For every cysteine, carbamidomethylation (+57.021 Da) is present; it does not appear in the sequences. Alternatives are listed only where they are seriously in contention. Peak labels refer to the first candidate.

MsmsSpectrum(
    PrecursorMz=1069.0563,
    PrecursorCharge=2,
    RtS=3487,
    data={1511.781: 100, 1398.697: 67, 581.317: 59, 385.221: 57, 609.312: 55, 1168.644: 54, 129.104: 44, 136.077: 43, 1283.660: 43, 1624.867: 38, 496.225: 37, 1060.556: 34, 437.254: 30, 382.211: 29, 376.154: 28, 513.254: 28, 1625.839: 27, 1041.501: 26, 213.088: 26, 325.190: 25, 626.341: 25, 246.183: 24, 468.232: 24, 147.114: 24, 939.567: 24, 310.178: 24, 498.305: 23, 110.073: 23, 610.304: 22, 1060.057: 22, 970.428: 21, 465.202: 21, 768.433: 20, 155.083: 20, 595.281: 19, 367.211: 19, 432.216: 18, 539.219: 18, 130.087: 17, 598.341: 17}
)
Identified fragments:
y14	1511.781
y13	1398.697
y3	385.221
b6-NH3	609.312
y11	1168.644
y1-H2O	129.104
y12	1283.660
y15	1624.867
b5-NH3	496.225
precursor-NH3^2	1060.556
b4	382.211
b5	513.254
int PLN	325.190
b6	626.341
y1	147.114
y8	939.567
y4	498.305
imm H	110.073
precursor-H2O^2	1060.057
b2	155.083
y3-H2O	367.211
y1-NH3	130.087
a6	598.341
Matches:
1. GPLNMILDDGGDLTNLIHTK	confident, 99%
Monoisotopic mass: 2136.0885 Da
Precursor error: +4.5 ppm
Source protein: Adenosylhomocysteinase (AHCY, P23526)
Species: Homo sapiens
Neutral mass: 2136.098 Da

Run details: Origin (species): Homo sapiens. Ion dissociation was performed by HCD.